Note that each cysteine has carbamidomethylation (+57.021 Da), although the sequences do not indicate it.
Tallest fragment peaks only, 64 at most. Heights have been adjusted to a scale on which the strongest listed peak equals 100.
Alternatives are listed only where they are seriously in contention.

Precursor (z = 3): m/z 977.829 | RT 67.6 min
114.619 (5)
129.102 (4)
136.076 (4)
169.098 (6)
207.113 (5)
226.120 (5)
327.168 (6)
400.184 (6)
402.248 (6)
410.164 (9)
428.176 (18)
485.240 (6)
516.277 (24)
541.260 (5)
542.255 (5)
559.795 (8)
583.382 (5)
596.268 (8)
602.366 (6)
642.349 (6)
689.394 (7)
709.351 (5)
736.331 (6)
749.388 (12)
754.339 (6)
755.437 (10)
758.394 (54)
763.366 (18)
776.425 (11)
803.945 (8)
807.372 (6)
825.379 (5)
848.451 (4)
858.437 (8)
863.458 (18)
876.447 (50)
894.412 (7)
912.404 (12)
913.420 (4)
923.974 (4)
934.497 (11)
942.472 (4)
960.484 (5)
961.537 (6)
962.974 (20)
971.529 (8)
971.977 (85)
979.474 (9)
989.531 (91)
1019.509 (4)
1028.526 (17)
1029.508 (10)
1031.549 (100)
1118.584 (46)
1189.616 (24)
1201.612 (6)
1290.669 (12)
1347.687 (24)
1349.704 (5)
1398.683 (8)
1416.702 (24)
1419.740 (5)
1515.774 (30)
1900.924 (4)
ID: SFGDKDLILPN[Deamidated]GGTPAGTASPASSSSLLNR
Estimated confidence: 0.95
Formula: C125H203N35O46
Calculated monoisotopic mass: 2930.4621 Da
Intensity explained: 82%
Bonds covered: 16 of 29
Source protein: Sorting nexin-30 (Snx30, Q8CE50)
Residues: 48-77
Organism: Mus musculus
Neutral mass: 2930.465 Da
Assignments:
114.619 (5) "unassigned"
129.102 (4) "unassigned"
136.076 (4) "unassigned"
169.098 (6) "int(PA)"
207.113 (5) "a2"
226.120 (5) "int(PAG)"
327.168 (6) "int(GTPA)"
400.184 (6) "unassigned"
402.248 (6) "y3"
410.164 (9) "unassigned"
428.176 (18) "int(PN[Deamidated]GGT)"
485.240 (6) "unassigned"
516.277 (24) "y10++"
541.260 (5) "unassigned"
542.255 (5) "unassigned"
559.795 (8) "y11++"
583.382 (5) "unassigned"
596.268 (8) "unassigned"
602.366 (6) "y5"
642.349 (6) "unassigned"
689.394 (7) "y6"
709.351 (5) "unassigned"
736.331 (6) "unassigned"
749.388 (12) "y16-H2O++"
754.339 (6) "unassigned"
755.437 (10) "unassigned"
758.394 (54) "y16++"
763.366 (18) "b7"
776.425 (11) "y7"
803.945 (8) "unassigned"
807.372 (6) "unassigned"
825.379 (5) "unassigned"
848.451 (4) "a8"
858.437 (8) "b8-H2O"
863.458 (18) "y8"
876.447 (50) "b8"
894.412 (7) "unassigned"
912.404 (12) "unassigned"
913.420 (4) "unassigned"
923.974 (4) "unassigned"
934.497 (11) "y9"
942.472 (4) "unassigned"
960.484 (5) "unassigned"
961.537 (6) "a9"
962.974 (20) "y21-H2O++"
971.529 (8) "b9-H2O"
971.977 (85) "y21++"
979.474 (9) "unassigned"
989.531 (91) "b9"
1019.509 (4) "y22-H2O++"
1028.526 (17) "y22++"
1029.508 (10) "unassigned"
1031.549 (100) "y10"
1118.584 (46) "y11"
1189.616 (24) "y12"
1201.612 (6) "b11"
1290.669 (12) "y13"
1347.687 (24) "y14"
1349.704 (5) "unassigned"
1398.683 (8) "b14-H2O"
1416.702 (24) "b14"
1419.740 (5) "unassigned"
1515.774 (30) "y16"
1900.924 (4) "b20"

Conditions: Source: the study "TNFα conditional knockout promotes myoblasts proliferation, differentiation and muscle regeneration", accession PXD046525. Species of origin: Mus musculus. Experimental condition: material: primary myoblasts; genotype: floxed control (Tnf flox); time: 2 days differentiation; extract: cytoplasmic protein fraction. The enzyme used for digestion was trypsin. Note that the data were acquired on Orbitrap Exploris 480 with HCD fragmentation.